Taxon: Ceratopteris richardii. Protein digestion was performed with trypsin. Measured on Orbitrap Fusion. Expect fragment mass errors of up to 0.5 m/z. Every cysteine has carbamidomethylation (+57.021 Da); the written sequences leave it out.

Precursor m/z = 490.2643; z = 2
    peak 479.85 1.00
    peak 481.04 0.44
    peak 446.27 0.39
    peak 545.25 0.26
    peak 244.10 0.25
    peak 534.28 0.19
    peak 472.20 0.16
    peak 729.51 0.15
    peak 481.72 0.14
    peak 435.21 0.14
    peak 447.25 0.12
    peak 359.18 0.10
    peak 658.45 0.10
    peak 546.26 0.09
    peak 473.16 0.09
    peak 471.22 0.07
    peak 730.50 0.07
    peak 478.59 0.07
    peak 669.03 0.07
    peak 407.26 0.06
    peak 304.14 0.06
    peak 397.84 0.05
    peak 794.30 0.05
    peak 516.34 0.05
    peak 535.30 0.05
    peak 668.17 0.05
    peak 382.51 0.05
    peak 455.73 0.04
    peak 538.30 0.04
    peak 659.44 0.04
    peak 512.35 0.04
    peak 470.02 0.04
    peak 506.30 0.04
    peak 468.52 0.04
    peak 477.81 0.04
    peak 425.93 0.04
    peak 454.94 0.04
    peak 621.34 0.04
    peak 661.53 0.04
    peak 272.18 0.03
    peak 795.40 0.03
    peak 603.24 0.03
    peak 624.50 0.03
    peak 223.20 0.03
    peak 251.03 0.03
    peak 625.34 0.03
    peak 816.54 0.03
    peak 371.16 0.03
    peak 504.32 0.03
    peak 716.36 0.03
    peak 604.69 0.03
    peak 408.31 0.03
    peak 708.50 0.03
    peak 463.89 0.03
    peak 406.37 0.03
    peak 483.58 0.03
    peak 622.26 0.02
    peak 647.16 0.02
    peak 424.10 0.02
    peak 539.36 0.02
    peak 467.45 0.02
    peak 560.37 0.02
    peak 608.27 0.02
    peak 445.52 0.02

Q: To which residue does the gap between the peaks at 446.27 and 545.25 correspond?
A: Gap 98.98: valine (V), residue mass 99.07.

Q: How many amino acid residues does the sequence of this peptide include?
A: It contains 9 residues.

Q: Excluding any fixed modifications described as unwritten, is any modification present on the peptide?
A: Nope.

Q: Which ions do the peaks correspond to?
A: 272.18 y2, 359.18 y3, 446.27 y4, 545.25 y5, 658.45 y6, 729.51 y7, 251.03 b2, 435.21 b4, 534.28 b5, 621.34 b6, 304.14 b3-H2O, 516.34 b5-H2O, 603.24 b6-H2O, 447.25 y4 M+1, 535.30 b5 M+1, 546.26 y5 M+1, 659.44 y6 M+1, 730.50 y7 M+1

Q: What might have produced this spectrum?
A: YSALVSSPR
Probability correct: 99%
Close rivals: none

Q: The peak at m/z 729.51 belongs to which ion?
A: The ion y7 gives the peak at m/z 729.51; it corresponds to the last 7 residues (ALVSSPR), charge 1+.

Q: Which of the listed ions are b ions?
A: b2, b4, b5 and b6.